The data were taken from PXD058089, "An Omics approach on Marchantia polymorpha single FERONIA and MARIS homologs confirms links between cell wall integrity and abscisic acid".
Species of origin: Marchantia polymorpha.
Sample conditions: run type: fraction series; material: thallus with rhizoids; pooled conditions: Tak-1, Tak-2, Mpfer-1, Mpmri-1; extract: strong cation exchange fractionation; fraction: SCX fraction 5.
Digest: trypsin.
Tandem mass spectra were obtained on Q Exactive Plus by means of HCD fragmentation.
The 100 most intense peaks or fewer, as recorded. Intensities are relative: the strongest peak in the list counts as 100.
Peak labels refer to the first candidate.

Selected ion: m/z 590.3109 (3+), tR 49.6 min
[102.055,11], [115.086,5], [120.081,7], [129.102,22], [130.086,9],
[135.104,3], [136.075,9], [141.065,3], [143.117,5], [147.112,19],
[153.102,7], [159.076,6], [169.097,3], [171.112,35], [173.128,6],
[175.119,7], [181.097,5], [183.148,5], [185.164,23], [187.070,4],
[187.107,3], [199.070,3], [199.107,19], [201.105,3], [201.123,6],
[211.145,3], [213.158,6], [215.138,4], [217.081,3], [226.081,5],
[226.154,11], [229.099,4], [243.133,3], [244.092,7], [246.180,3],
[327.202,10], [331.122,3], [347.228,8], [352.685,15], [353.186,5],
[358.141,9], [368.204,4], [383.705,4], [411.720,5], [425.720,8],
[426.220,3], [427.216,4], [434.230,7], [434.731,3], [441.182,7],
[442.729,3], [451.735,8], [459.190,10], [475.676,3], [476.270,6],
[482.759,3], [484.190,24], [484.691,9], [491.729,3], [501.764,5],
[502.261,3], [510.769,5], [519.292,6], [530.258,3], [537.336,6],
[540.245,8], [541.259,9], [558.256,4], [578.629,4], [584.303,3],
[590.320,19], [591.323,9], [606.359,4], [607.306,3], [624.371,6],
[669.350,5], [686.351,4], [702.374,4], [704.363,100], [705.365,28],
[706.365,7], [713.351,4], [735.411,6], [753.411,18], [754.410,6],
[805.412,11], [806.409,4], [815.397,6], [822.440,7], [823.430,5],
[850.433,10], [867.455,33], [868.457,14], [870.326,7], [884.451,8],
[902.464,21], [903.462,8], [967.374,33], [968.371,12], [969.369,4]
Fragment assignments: 147.112 y(1)+ | 246.180 y(2)+ | 347.228 y(3)+ | 476.270 y(4)+ | 607.306 y(5)+ | 704.363 y(6)+ | 352.685 y(6)++ | 805.412 y(7)+ | 902.464 y(8)+ | 451.735 y(8)++ | 199.107 b(2)+ | 327.202 b(3)+ | 537.336 b(5)+ | 624.371 b(6)+ | 753.411 b(7)+ | 867.455 b(8)+ | 434.230 b(8)++ | 482.759 b(9)++ | 129.102 y(1)-H2O+ | 130.086 y(1)-NH3+ | 686.351 y(6)-H2O+ | 884.451 y(8)-H2O+ | 442.729 y(8)-H2O++ | 713.351 y(13)-NH3++ | 181.097 b(2)-H2O+ | 606.359 b(6)-H2O+ | 368.204 b(7)-H2O++ | 850.433 b(8)-NH3+ | 425.720 b(8)-NH3++ | 171.112 a(2)+ | 584.303 p-H2O+++ | 173.128 LS-CO internal | 183.148 PL-CO internal | 199.070 SE-H2O internal | 201.105 PM-CO internal | 201.123 LS internal | 211.145 PL internal | 217.081 SE internal | 226.081 EN-H2O internal | 226.154 PK internal | 229.099 PM internal | 244.092 EN internal | 331.122 SEN internal | 358.141 PME internal | 427.216 PLSE internal | 459.190 TPME internal | 541.259 PLSEN internal | 558.256 PMETV internal | 102.055 imm. E | 353.186 y(6)++ iso1 | 426.220 b(8)-NH3++ iso1 | 434.731 b(8)++ iso1 | 705.365 y(6)+ iso1 | 706.365 y(6)+ iso2 | 754.410 b(7)+ iso1 | 806.409 y(7)+ iso1 | 868.457 b(8)+ iso1 | 903.462 y(8)+ iso1
Top candidate: TPKPLSENPTPMETVK (99%)
Modified residues: none; Calculated monoisotopic mass: 1767.9077 Da; Explained intensity: 66%; Protein's organism: Marchantia polymorpha; Order not shown by the fragments: T1-P2, P4-L5